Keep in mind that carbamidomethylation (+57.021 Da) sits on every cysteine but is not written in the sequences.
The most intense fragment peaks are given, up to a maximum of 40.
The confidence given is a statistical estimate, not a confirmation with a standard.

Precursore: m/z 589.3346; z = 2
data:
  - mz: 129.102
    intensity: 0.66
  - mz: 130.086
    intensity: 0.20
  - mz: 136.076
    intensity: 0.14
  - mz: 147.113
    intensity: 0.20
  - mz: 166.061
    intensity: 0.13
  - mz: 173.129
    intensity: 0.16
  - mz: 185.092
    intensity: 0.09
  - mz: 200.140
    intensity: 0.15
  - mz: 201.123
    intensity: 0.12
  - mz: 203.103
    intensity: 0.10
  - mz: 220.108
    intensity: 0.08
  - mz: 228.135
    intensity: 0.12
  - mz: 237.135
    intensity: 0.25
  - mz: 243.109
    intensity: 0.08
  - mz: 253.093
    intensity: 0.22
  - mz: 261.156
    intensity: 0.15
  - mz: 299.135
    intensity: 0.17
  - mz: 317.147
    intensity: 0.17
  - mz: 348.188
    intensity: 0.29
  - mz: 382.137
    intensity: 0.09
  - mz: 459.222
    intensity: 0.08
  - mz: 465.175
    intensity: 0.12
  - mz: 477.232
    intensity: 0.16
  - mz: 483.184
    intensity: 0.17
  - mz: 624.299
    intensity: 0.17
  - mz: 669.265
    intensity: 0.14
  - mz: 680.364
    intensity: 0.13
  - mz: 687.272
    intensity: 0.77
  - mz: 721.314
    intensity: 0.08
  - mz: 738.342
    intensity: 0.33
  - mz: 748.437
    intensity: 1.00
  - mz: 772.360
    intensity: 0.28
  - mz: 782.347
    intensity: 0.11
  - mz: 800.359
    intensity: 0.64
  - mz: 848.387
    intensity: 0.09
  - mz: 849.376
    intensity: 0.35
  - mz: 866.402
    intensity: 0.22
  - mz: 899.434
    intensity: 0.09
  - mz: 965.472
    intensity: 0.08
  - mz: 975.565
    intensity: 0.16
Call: TTNIPYIISR (very likely, 90%)
PTMs: none
Theoretical neutral mass: 1176.6503 Da
Precursor error: +3.7 ppm
Matched intensity: 21%
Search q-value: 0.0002
Fragment matches:
y6+	748.437
b3+	317.147
b3-H2O+	299.135
y8+	975.565
imm. Y	136.076
b2+	203.103
b2-H2O+	185.092
Looks chimeric with: HDETFGLVQNFESNK/3 at m/z 588.95, with y1+ 147.113, b2+ 253.093, y2+ 261.156, y3+ 348.188, b3+ 382.137, y4+ 477.232, b4+ 483.184, y5+ 624.299, b6+ 687.272, y6+ 738.342, b7+ 800.359, y7+ 866.402, y8+ 965.472

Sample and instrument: Digestion was done with trypsin. Fragmentation | HCD.